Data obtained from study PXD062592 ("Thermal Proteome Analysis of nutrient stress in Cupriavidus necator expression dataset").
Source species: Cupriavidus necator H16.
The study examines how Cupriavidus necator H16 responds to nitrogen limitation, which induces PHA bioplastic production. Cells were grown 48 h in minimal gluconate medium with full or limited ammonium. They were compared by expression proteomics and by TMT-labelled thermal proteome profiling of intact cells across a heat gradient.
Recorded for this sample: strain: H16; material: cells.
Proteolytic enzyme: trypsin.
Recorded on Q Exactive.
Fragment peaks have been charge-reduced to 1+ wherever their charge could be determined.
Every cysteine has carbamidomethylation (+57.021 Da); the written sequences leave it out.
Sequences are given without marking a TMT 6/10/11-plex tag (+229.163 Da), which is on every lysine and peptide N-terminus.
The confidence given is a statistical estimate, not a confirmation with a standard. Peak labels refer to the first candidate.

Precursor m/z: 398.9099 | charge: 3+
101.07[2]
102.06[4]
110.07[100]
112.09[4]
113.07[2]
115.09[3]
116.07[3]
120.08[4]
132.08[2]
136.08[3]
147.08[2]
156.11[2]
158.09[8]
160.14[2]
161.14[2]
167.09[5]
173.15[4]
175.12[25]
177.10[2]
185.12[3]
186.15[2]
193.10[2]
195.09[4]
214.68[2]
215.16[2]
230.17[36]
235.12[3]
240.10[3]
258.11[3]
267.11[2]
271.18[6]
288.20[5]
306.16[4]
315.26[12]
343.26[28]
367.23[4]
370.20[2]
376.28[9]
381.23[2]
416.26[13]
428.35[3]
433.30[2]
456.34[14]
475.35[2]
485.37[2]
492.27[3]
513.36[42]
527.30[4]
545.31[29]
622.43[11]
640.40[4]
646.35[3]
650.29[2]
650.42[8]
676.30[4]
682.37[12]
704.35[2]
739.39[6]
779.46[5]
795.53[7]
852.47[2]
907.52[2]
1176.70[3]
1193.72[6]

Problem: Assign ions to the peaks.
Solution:
| m/z | ion |
|---|---|
| 101.07 | Q immonium |
| 102.06 | E immonium |
| 110.07 | H immonium |
| 112.09 | R-NH3 immonium |
| 158.09 | y1-NH3 |
| 167.09 | GH-CO internal |
| 175.12 | y1 |
| 195.09 | GH internal |
| 230.17 | whole tag |
| 240.10 | EQ-H2O internal |
| 258.11 | EQ internal |
| 267.11 | HE internal |
| 271.18 | y2-NH3 |
| 288.20 | y2 |
| 315.26 | a1 |
| 343.26 | b1 |
| 370.20 | y6²⁺ |
| 381.23 | b5-H2O²⁺ |
| 416.26 | y3 |
| 428.35 | a2 |
| 456.34 | b2 |
| 485.37 | a3 |
| 513.36 | b3 |
| 527.30 | y4-H2O |
| 545.31 | y4 |
| 622.43 | a4 |
| 650.42 | b4 |
| 682.37 | y5 |
| 739.39 | y6 |
| 779.46 | b5 |
| 852.47 | y7 |
| 907.52 | b6 |

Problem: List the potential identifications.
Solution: LIGHEQLR
Probability correct: 99%